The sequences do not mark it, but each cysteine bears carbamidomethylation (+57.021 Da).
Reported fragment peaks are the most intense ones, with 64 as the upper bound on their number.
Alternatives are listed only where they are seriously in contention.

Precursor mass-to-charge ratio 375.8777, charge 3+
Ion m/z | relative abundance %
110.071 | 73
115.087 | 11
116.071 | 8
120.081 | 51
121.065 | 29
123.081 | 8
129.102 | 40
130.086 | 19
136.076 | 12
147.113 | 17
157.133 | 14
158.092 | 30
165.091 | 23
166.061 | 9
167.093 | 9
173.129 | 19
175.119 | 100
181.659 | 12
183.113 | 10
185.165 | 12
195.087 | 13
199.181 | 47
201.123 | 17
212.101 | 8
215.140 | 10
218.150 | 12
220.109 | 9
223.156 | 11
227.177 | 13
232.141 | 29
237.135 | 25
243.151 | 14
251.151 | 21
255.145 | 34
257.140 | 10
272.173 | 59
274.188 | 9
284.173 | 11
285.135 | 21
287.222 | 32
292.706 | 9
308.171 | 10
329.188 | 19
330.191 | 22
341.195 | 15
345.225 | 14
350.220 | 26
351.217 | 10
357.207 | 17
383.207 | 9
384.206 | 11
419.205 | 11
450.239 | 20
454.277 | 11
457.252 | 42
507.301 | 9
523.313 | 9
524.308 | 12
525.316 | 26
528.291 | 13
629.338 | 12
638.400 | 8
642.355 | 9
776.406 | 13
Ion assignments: 110.07: immonium H; 120.08: immonium F; 158.09: y1-NH3; 175.12: y1; 185.17: a2; 255.15: y2-NH3; 272.17: y2; 350.22: b3; 383.21: y3-NH3; 384.21: internal-VHF; 457.25: y4; 528.29: y5; 629.34: y6; 776.41: y7
Rank 1: LVHFTAGQPR
Reliability: very high
Modified residues: none; Formula: C51H80N16O13; Intensity explained: 38%; Bond coverage: 6 of 9; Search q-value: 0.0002; Protein match: tRNA-2-methylthio-N(6)-dimethylallyladenosine synthase (miaB, P9WK05); Neutral mass: 1124.611 Da; Residues whose order the peaks leave open: L1-H3, G7-Q8

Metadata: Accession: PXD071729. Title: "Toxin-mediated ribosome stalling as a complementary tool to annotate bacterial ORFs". Organism of origin: Mycobacterium tuberculosis H37Rv. Enzyme: trypsin. Acquired on Orbitrap Eclipse.